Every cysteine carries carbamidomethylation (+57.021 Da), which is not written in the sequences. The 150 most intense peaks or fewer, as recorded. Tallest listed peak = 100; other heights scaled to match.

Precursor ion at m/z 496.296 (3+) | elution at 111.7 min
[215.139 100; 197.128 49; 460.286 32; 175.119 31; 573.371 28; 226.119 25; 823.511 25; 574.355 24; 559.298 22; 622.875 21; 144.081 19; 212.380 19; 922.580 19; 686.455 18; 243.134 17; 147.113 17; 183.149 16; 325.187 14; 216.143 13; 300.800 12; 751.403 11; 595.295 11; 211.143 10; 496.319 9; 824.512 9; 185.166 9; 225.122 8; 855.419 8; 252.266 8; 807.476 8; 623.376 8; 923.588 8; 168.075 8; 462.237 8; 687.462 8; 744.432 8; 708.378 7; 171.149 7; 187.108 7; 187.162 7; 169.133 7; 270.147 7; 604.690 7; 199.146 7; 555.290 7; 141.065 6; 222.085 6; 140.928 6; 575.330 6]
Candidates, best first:
1. ELPPQVHLLTLAR (almost certain)
Mods: none; Share of listed intensity explained: 62%; Backbone bonds with an ion: 8 of 12; Precursor neutral mass: 1485.866 Da
Fragment assignments:
ion	m/z
y1	175.119
y4	460.286
y5	573.371
y6	686.455
y7	823.511
y8	922.580
y10^2	574.355
y11^2	622.875
b2	243.134
b2-H2O	225.122
a2	215.139
internal-LP-CO	183.149
internal-LP	211.143
internal-PQ	226.119
internal-PQV	325.187
internal-PPQVH	559.298
internal-PQVHL	575.330
a2 isotope	216.143
y11^2 isotope	623.376
y6 isotope	687.462
y7 isotope	824.512
y8 isotope	923.588

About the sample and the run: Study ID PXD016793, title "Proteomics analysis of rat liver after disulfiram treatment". The sample originates from Rattus norvegicus. Digestion protease: trypsin. Recorded with HCD fragmentation (instrument: Q Exactive).